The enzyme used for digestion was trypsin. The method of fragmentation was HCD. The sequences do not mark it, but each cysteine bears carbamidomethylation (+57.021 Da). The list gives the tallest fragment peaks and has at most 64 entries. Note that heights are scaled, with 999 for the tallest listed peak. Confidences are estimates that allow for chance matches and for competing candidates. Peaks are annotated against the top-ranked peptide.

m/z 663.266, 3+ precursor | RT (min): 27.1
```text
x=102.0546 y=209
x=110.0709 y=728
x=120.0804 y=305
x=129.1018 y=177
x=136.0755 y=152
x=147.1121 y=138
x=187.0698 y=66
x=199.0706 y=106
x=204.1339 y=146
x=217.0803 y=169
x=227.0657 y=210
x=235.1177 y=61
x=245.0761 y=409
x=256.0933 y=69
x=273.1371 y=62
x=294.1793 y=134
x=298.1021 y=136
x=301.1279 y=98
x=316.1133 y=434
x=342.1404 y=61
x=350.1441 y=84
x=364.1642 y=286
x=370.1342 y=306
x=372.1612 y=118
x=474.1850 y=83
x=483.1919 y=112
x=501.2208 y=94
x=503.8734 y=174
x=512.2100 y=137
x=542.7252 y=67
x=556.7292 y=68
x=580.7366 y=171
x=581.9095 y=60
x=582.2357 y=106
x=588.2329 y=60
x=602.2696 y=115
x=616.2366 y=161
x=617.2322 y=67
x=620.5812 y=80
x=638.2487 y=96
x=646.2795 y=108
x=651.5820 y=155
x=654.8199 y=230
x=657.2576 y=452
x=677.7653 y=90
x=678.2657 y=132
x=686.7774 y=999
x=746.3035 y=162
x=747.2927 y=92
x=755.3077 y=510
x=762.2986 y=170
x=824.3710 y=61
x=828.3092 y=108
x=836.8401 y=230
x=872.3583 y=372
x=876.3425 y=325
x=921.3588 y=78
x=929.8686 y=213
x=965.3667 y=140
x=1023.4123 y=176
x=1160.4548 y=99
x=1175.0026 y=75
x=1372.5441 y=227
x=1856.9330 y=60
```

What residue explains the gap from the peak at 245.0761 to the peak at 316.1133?
Subtraction gives 71.0372, which matches the residue mass of alanine (A) (71.0371).

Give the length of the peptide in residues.
It contains 16 residues.

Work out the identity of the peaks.
147.1121	y1 +K
204.1339	y2 +G
364.1642	y3 +C
501.2208	y4 +H
602.2696	y5 +T
762.2986	y6 +C
876.3425	y7 +N
1023.4123	y8 +F
512.2100	y8 2+
1160.4548	y9 +H
580.7366	y9 2+
638.2487	y10 2+ +D
1372.5441	y11 +P
686.7774	y11 2+
755.3077	y12 2+ +H
836.8401	y13 2+ +Y
872.3583	y14 2+ +A
581.9095	y14 3+
929.8686	y15 2+ +D
245.0761	b2 +[Acetyl]-SD
316.1133	b3 +A
616.2366	b5 +YH
828.3092	b7 +PD
965.3667	b8 +H
483.1919	b8 2+
556.7292	b9 2+ +F
129.1018	y1-H2O
677.7653	y11-H2O 2+
678.2657	y11-NH3 2+
746.3035	y12-H2O 2+
227.0657	b2-H2O
298.1021	b3-H2O
474.1850	b8-H2O 2+
102.0546	a1
217.0803	a2
657.2576	prec-H2O 3+
187.0698	int. DA
235.1177	int. HP
301.1279	int. YH
350.1441	int. HPD
110.0709	imm. H
120.0804	imm. F
136.0755	imm. Y

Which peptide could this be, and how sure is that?
[Acetyl]-SDAYHPDHFNCTHCGK
Reliability: 0.99